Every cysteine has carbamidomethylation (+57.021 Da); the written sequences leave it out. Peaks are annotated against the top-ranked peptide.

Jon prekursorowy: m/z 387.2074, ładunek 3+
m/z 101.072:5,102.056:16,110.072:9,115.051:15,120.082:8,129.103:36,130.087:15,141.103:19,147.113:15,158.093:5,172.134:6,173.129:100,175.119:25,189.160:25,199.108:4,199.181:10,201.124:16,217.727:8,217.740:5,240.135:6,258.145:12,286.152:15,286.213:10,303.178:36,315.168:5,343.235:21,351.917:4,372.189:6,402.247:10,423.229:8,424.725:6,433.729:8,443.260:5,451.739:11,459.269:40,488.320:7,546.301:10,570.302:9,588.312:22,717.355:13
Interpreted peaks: 173.129: a2, 459.269: y4, 303.178: y2, 175.119: y1, 588.312: y5, 201.124: b2, 102.056: imm(E), 286.152: y2-NH3, 717.355: y6, 402.247: y3, 570.302: y5-H2O, 372.189: internal K(gg)E, 443.260: b3, 101.072: imm(Q), 158.093: y1-NH3
Sequence: SLK(gg)EEGVQR (confident)
Mods: a diglycine remnant of ubiquitin on K3; Molecular formula: C47H82N16O18; Theoretical neutral mass: 1158.5993 Da; Intensity explained: 53%; Bond coverage: 7 of 8; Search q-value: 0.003; Organism: Homo sapiens; Measured neutral mass: 1158.600 Da; Residues the ladder does not order: S1-L2

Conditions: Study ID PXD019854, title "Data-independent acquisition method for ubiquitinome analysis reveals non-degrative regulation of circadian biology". Biological source: Homo sapiens. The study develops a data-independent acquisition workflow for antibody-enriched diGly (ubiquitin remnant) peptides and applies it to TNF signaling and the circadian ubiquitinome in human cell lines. Proteins were digested with trypsin. Acquisition details: instrument Q Exactive, fragmentation HCD.